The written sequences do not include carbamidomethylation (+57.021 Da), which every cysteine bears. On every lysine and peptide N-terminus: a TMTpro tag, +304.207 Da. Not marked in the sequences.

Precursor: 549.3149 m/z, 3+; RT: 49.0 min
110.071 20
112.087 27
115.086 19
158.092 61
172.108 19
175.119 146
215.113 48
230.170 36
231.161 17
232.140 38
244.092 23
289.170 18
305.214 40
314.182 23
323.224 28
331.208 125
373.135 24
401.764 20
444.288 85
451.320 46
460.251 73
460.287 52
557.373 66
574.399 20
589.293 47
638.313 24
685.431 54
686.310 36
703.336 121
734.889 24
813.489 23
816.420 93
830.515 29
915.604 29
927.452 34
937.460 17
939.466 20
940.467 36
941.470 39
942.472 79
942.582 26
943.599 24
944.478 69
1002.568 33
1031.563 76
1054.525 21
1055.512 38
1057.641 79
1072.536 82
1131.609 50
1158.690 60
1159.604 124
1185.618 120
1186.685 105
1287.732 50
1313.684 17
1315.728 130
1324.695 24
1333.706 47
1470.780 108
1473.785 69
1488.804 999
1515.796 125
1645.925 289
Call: RIQQLNEEVGR - 0.99
Mods: only the fixed ones
Chemical formula: C63[13C]7H121N21[15N]2O22
Mass error: -0.2 ppm
Cleavages seen: 10 of 10
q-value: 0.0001
Source protein: Nucleoprotein TPR (Tpr, F6ZDS4)
Protein positions: 1441-1451
Fragment assignments:
  112.087 imm(R-NH3)
  158.092 y1-NH3
  175.119 y1
  215.113 y2-NH3
  231.161 b1²⁺
  232.140 y2
  305.214 cleaved tag
  314.182 y3-NH3
  331.208 y3
  373.135 internal NEE
  460.251 y4
  557.373 b2-NH3
  574.399 b2
  589.293 y5
  685.431 b3-NH3
  686.310 y6-NH3
  703.336 y6
  813.489 b4-NH3
  816.420 y7
  830.515 b4
  915.604 a5
  927.452 y8-NH3
  943.599 b5
  944.478 y8
  1054.525 y9-H2O
  1055.512 y9-NH3
  1057.641 b6
  1072.536 y9
  1158.690 a7
  1185.618 y10
  1186.685 b7
  1287.732 a8
  1315.728 b8
  1645.925 p

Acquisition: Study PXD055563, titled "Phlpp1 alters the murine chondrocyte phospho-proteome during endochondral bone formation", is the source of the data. Source species: Mus musculus. The sample: material: chondrocytes; extract: total protein (unenriched); fraction: 10. Proteins were proteolysed with trypsin. Measurements were performed with Orbitrap Fusion Lumos as the instrument.